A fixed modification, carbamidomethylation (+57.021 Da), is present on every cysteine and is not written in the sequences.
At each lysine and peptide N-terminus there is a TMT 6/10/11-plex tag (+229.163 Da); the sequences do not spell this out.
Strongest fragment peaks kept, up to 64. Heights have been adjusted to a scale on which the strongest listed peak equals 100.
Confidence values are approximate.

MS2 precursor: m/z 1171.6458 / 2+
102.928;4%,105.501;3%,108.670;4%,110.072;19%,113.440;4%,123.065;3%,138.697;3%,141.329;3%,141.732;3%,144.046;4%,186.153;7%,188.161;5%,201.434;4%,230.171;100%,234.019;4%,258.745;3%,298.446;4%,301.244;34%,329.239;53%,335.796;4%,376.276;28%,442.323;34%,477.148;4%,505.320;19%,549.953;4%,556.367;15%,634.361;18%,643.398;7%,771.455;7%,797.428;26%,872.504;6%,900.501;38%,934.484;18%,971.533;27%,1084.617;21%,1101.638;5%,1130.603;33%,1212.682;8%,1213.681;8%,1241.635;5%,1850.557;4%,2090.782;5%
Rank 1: VLNSQEALQPVHYEEK - almost certain
Formula: C99[13C]8H170N24[15N]2O32; Precursor error: +3.7 ppm; Intensity explained: 86%; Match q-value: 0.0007; Source protein: Amine oxidase [flavin-containing] B (Maob, Q8BW75); Species: Mus musculus; Order not fixed by the main ion series: P10-V11
Assigned peaks:
y1 376.276
y2 505.320
y3 634.361
y4 797.428
y5 934.484
y7 1130.603
b1 329.239
b2 442.323
b3 556.367
b4 643.398
b5 771.455
b6 900.501
b7 971.533
b8 1084.617
b9 1212.682
y8-NH3 1241.635
a1 301.244
a6 872.504
immonium H 110.072
cleaved tag 230.171
b9 isotope 1213.681

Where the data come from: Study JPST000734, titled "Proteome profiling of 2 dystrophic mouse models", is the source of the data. The sample was taken from Mus musculus. Conditions of this sample: strain: C57BL/6 background; material: tibialis anterior muscle; health: mixed: healthy and Duchenne muscular dystrophy models; time: 80 weeks of age; multiplexed genotypes: wild type, mdx, mdx52 (3 mice each); fraction: IEF fraction 67. Cleavage enzyme: trypsin. Recorded with HCD fragmentation (instrument: Q Exactive).